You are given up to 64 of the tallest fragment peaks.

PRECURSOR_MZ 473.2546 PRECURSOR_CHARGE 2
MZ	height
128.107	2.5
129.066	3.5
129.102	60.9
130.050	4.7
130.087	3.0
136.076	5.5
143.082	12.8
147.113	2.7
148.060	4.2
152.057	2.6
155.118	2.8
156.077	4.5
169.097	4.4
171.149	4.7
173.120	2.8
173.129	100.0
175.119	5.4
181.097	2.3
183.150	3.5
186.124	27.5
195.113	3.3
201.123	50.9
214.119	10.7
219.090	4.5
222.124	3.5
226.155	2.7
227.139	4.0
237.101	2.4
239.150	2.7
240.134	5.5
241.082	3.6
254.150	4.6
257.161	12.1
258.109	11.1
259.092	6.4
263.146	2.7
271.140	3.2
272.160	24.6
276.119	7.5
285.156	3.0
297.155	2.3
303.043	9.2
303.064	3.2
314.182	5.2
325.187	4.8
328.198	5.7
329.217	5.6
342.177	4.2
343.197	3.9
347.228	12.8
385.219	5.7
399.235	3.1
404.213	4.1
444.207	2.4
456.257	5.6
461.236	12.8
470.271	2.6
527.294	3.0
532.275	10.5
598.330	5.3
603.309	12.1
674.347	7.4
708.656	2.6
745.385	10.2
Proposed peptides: {"SLAAAAGKQE": 0.99}
PTMs: none; Precursor error: +2.0 ppm; Intensity explained: 65%; Bonds covered: 8 of 9; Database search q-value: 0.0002; Measured neutral mass: 944.495 Da; Order not fixed by the main ion series: S1-L2
Peaks accounted for: int. AG at 129.066, y1-H2O at 130.050, int. AA at 143.082, y1 at 148.060, a2 at 173.129, int. GK at 186.124, b2 at 201.123, int. AAA at 214.119, b3-H2O at 254.150, int. KQ at 257.161, y2-H2O at 258.109, y2-NH3 at 259.092, int. AAAG at 271.140, b3 at 272.160, y2 at 276.119, int. AAAA at 285.156, int. GKQ at 314.182, b4-H2O at 325.187, int. AAGK at 328.198, b4 at 343.197, int. AGKQ at 385.219, y3 at 404.213, y4-NH3 at 444.207, y4 at 461.236, y5 at 532.275, y6 at 603.309, y7 at 674.347, y8 at 745.385

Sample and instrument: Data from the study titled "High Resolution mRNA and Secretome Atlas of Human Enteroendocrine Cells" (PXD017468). The sample was obtained from Homo sapiens. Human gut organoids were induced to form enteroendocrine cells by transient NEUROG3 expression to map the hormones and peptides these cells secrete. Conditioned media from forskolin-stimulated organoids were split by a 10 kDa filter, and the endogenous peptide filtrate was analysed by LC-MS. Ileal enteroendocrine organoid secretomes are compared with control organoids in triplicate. Recorded for this sample: material: organoid conditioned medium; treatment: forskolin; dose: 10 µM; time: 24 h secretion after 5 days differentiation; extract: 10 kDa filtrate, endogenous peptides. Proteins were proteolysed with trypsin. Instrument used: Q Exactive HF. Fragmentation used: HCD.